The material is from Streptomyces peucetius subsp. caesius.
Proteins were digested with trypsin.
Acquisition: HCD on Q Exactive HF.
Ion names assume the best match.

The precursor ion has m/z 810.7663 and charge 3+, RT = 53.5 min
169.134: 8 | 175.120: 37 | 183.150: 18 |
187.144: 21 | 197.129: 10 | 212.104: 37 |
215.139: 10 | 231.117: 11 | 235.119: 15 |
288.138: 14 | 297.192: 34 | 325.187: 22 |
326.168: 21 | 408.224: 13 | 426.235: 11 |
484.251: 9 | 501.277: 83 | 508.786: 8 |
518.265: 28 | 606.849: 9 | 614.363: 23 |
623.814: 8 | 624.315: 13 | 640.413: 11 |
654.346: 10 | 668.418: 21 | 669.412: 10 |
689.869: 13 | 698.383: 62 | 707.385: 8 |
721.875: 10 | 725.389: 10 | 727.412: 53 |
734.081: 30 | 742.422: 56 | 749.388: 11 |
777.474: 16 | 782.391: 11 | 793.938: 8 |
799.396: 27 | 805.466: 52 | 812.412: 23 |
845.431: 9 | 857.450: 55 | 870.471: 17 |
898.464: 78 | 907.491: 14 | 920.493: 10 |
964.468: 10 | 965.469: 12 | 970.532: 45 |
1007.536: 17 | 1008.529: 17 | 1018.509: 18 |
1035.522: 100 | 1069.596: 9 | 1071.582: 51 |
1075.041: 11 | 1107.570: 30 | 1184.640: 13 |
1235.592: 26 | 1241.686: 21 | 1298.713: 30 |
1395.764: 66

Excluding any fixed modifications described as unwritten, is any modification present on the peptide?
No, none to report.

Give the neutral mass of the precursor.
2429.277 Da; that is (m/z − 1.00728) times 3.

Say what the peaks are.
mz,ion
175.12,y(1)+
187.14,internal-LT-CO
197.13,internal-LT-H2O
212.10,internal-PGG
215.14,internal-LT
235.12,internal-HP
325.19,internal-PGGL
426.24,internal-PGGLT
484.25,y(5)-NH3+
501.28,y(5)+
518.27,b(9)++
614.36,y(6)+
623.81,b(12)++
624.32,b(12)++ isotope
689.87,y(14)-NH3++
698.38,y(14)++
721.88,b(14)-H2O++
725.39,y(7)-NH3+
734.08,y(21)+++
742.42,y(7)+
799.40,b(7)+
857.45,y(8)+
870.47,a(8)+
898.46,b(8)+
970.53,y(9)+
1035.52,b(9)+
1071.58,y(10)+
1241.69,y(12)+
1298.71,y(13)+
1395.76,y(14)+

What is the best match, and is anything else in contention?
DDIRDALVHPGGLTLDQLPAGTR
Posterior probability: 0.99